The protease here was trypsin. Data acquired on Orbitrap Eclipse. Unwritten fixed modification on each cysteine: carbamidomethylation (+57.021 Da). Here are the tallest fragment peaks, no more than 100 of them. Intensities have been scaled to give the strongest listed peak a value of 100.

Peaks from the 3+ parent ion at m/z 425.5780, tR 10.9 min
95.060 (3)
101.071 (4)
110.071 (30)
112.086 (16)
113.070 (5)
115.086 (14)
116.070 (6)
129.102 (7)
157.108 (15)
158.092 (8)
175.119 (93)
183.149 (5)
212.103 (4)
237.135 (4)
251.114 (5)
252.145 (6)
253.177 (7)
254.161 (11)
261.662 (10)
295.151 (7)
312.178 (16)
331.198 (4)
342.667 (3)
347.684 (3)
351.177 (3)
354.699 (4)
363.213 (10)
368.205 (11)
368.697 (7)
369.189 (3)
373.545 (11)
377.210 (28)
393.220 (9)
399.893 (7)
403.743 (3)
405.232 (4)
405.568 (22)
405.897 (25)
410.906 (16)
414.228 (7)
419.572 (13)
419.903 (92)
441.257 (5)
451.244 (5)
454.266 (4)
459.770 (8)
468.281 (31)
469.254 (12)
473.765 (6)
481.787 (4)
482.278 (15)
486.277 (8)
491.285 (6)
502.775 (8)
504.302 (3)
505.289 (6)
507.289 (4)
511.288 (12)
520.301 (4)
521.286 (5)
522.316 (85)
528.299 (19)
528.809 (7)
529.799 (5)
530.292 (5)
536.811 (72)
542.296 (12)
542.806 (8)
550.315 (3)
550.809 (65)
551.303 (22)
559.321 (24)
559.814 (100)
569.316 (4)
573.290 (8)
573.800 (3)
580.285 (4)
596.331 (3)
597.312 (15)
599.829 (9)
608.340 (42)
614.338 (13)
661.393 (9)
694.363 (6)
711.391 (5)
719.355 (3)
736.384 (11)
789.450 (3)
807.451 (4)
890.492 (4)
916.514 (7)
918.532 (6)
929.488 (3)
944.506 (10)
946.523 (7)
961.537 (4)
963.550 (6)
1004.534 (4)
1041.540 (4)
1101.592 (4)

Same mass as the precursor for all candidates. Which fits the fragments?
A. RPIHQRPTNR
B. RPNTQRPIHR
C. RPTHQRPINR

B

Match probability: 0.99
Assigned peaks: immonium Q (101.07) | immonium H (110.07) | immonium R-NH3 (112.09) | y1-H2O+ (157.11) | y1-NH3+ (158.09) | y1+ (175.12) | internal-PN (212.10) | b2-NH3+ (237.14) | b2+ (254.16) | y4++ (261.66) | y2-NH3+ (295.15) | y2+ (312.18) | y5-NH3++ (331.20) | b3-NH3+ (351.18) | b3+ (368.21) | b6-NH3++ (368.70) | y9+++ (373.55) | b6++ (377.21) | y6++ (403.74) | parent-H2O+++ (419.57) | parent-NH3+++ (419.90) | a4+ (441.26) | b4-H2O+ (451.24) | y7++ (454.27) | b4+ (469.25) | b8-NH3++ (473.77) | b8++ (482.28) | y8-NH3++ (502.78) | y4-H2O+ (504.30) | y4-NH3+ (505.29) | y8++ (511.29) | y4+ (522.32) | b9-NH3++ (542.30) | b9++ (550.81) | y9-NH3++ (551.30) | y9++ (559.81) | a5+ (569.32) | b5-NH3+ (580.29) | b5+ (597.31) | y5-NH3+ (661.39) | internal-PNTQRP (694.36) | b6-NH3+ (736.38) | y6-NH3+ (789.45) | y7-NH3+ (890.49) | b8-NH3+ (946.52) | b8+ (963.55) | y8-NH3+ (1004.53) | y9-NH3+ (1101.59)